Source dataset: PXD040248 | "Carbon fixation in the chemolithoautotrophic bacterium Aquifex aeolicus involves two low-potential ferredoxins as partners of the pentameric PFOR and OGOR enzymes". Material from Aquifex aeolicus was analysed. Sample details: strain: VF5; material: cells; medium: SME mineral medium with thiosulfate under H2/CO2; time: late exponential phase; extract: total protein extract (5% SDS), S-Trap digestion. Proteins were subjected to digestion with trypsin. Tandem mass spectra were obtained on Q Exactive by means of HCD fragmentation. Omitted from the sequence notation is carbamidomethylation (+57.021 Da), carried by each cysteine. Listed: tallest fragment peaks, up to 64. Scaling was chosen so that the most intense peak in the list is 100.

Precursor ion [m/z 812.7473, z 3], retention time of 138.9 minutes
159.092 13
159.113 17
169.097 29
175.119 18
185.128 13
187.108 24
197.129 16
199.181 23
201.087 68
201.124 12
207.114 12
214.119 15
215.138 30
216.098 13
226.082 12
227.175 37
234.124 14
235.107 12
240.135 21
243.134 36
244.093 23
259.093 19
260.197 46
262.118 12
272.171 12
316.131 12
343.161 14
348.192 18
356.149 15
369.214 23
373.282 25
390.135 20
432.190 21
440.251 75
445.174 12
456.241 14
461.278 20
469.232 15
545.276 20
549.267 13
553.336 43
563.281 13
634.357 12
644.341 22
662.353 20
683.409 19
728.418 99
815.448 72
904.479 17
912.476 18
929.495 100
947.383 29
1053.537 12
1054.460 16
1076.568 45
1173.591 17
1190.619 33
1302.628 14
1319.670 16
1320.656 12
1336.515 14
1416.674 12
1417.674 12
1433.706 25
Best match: VSASFGILEVNENFNSPEEILK (near certain)
Modified residues: none | Monoisotopic mass: 2435.2220 Da | Error: -0.8 ppm | Intensity explained: 65% | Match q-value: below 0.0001 | Organism: Aquifex aeolicus | Measured neutral mass: 2435.220 Da
Peaks accounted for:
159.092 13 none
159.113 17 a2
169.097 29 b2-H2O
175.119 18 none
185.128 13 none
187.108 24 b2
197.129 16 none
199.181 23 internal IL-CO
201.087 68 none
201.124 12 none
207.114 12 internal SF-CO
214.119 15 internal VN
215.138 30 internal LE-CO
216.098 13 internal NE-CO
226.082 12 internal NE-H2O
227.175 37 internal IL
234.124 14 internal NF-CO
235.107 12 internal SF
240.135 21 b3-H2O
243.134 36 internal LE
244.093 23 internal NE
259.093 19 internal EE
260.197 46 y2
262.118 12 internal NF
272.171 12 none
316.131 12 none
343.161 14 internal EVN
348.192 18 none
356.149 15 none
369.214 23 none
373.282 25 y3
390.135 20 none
432.190 21 none
440.251 75 none
445.174 12 none
456.241 14 y8-H2O²⁺
461.278 20 none
469.232 15 internal PEEI
545.276 20 none
549.267 13 b6
553.336 43 none
563.281 13 none
634.357 12 a7
644.341 22 b7-H2O
662.353 20 b7
683.409 19 none
728.418 99 y6
815.448 72 y7
904.479 17 b9
912.476 18 y8-NH3
929.495 100 y8
947.383 29 none
1053.537 12 none
1054.460 16 none
1076.568 45 y9
1173.591 17 y10-NH3
1190.619 33 y10
1302.628 14 y11-NH3
1319.670 16 y11
1320.656 12 none
1336.515 14 none
1416.674 12 y12-NH3
1417.674 12 y12-NH3 13C
1433.706 25 y12